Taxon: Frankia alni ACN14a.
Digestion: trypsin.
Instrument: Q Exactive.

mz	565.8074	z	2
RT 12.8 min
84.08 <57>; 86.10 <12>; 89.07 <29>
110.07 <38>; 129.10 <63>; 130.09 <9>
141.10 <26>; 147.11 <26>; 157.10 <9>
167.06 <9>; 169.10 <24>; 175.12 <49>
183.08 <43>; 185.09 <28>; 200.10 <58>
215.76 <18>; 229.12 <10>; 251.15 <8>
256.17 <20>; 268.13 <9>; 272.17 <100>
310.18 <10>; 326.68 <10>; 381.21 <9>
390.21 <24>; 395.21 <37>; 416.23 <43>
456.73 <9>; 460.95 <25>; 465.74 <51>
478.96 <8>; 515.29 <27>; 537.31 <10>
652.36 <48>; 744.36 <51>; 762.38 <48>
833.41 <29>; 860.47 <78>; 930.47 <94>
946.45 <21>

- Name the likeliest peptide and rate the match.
  VELHHVPSGR
Confidence: 99%

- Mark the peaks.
  86.10 → immonium L/I
110.07 → immonium H
175.12 → y(1)
229.12 → b(2)
326.68 → y(6)²⁺
395.21 → y(7)²⁺
416.23 → y(4)
515.29 → y(5)
652.36 → y(6)

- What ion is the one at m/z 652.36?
  Assignment for m/z 652.36: y(6), i.e. the last 6 residues (HVPSGR), charge 1+.

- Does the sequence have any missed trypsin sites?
  Zero missed sites.

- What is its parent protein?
  PD-(D/E)XK endonuclease-like domain-containing protein (FRAAL6067, Q0RCY3), residues 182 to 191.